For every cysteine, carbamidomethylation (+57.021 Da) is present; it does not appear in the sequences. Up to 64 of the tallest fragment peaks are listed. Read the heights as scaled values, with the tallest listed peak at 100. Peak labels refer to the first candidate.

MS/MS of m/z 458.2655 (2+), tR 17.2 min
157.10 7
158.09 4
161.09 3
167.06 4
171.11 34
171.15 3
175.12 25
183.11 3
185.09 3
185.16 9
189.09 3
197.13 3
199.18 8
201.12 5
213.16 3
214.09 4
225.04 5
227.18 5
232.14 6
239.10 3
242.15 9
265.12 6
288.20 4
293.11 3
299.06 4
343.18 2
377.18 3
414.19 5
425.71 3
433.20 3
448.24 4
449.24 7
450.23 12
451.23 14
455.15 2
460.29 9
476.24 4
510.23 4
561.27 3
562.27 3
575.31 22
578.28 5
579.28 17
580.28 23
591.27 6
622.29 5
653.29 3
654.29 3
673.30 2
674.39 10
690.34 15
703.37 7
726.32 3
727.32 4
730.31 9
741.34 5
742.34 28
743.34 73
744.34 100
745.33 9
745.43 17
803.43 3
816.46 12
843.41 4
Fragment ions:
mz,ion
175.12,y1
460.29,y4
575.31,y5
674.39,y6
745.43,y7
816.46,y8
171.11,b2
242.15,b3
158.09,y1-17
Likeliest peptide: VAAVDIATR
Match confidence: 0.99
Competing matches: -
Formula: C39H70N12O13; Precursor error: -2.3 ppm; Explained intensity: 23%; Cleavages seen: 6 of 8; Stretches of unproven order: I6-T8

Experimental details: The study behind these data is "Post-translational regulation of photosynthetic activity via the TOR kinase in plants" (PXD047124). Sample: Nicotiana benthamiana. Experimental condition: material: leaf; treatment: biotin labelling; time: 30 min; extract: streptavidin enrichment of biotinylated proteins. The digesting enzyme was trypsin. MS2 spectra: HCD, acquired on Q Exactive.